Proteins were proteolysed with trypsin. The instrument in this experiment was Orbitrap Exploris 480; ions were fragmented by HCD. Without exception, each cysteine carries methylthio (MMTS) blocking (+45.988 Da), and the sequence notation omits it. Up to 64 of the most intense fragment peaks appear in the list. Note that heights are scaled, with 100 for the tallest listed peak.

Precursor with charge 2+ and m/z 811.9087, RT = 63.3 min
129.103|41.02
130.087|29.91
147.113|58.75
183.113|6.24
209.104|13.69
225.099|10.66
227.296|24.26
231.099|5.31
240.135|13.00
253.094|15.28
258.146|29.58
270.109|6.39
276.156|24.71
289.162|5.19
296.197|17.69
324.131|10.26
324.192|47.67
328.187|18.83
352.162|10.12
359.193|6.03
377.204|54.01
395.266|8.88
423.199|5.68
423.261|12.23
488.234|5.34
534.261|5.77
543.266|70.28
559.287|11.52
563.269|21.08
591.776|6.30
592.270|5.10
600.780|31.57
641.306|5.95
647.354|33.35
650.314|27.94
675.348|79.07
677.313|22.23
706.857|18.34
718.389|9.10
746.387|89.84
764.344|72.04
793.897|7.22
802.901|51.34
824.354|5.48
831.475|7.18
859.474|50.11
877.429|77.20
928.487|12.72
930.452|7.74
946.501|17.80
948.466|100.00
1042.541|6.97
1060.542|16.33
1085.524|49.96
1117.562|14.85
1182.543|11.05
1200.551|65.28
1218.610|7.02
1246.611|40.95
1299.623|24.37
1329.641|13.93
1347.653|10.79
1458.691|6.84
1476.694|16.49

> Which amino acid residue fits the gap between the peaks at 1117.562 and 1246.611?
Here the gap is 129.049, a match for glutamate (E) with its residue mass of 129.043.

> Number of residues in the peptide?
15 residues in total.

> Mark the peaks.
948.47 is y9, 746.39 is b7, 675.35 is b6, 877.43 is y8, 764.34 is y7, 543.27 is y10²⁺, 1200.55 is y11, 147.11 is y1, 377.20 is y3, 802.90 is prec-H2O²⁺, 859.47 is b8, 1085.52 is y10, 324.19 is b3, 129.10 is y1-H2O, 1246.61 is b12, 647.35 is a6, 600.78 is y11²⁺, 130.09 is y1-NH3, 258.15 is y2-H2O, 650.31 is y12²⁺, 276.16 is y2, 1299.62 is y12, 677.31 is y6, 563.27 is y5, 328.19 is internal IVD, 706.86 is y13²⁺, 946.50 is b9, 296.20 is a3, 1476.69 is b14, 1060.54 is b10, 253.09 is internal DH, 1117.56 is b11, 1329.64 is b13-H2O, 209.10 is internal HA, 928.49 is b9-H2O, 423.26 is b4, 559.29 is b11²⁺, 1182.54 is y11-H2O, 1347.65 is b13, 225.10 is internal DH-CO, 324.13 is internal DHA, 352.16 is internal VDH, 718.39 is a7, 395.27 is a4, 930.45 is y9-H2O, 831.48 is a8, 1218.61 is a12, 1042.54 is b10-H2O, 1458.69 is b14-H2O, 591.78 is y11-H2O²⁺, 183.11 is a2, 359.19 is y3-H2O, 641.31 is y12-H2O²⁺, 534.26 is y10-H2O²⁺, 423.20 is internal VDHA, 488.23 is y4-H2O, 231.10 is internal ET, 592.27 is y11-NH3²⁺

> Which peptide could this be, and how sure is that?
(-17.03)-QVIVDHALSNGETEK (strong, 90%)

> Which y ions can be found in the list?
y1, y2, y3, y5, y6, y7, y8, y9, y10, y11, y12 and y13.

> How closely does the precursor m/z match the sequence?
Theoretical m/z 811.9047; mass error +5.0 ppm.